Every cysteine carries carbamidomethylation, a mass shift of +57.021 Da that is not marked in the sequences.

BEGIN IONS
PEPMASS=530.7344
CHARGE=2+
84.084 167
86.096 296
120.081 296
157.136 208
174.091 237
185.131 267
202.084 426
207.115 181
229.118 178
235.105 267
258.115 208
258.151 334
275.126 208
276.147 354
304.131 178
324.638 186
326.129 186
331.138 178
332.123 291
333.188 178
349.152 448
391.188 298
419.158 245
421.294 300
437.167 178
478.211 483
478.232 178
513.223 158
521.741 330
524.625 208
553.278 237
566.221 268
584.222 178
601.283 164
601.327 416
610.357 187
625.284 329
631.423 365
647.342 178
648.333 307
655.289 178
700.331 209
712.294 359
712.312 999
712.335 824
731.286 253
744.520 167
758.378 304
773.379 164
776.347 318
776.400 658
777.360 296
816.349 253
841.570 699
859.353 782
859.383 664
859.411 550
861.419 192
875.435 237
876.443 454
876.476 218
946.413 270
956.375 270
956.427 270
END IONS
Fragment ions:
120.081,F immonium
202.084,b2
331.138,b3-H2O
332.123,b3-NH3
349.152,b3
391.188,y3
419.158,b4-NH3
437.167,internal SFSD
478.211,y4
566.221,b5-NH3
625.284,y5
712.312,y6
859.383,y7
946.413,y8
Likeliest peptide: NSFSFSDEK (99%)
Modifications: none
Elemental formula: C46H65N11O18
Monoisotopic mass: 1059.4509 Da
Matched intensity: 27%
Bond coverage: 6 of 8
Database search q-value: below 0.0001
Protein: Regulator of cell cycle RGCC (RGCC, Q9H4X1)
Measured neutral mass: 1059.454 Da
Residues whose order the peaks leave open: D7-K9

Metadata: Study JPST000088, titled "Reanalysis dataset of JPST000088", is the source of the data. The sample derives from Homo sapiens. Protease: trypsin. Measured on TripleTOF 5600.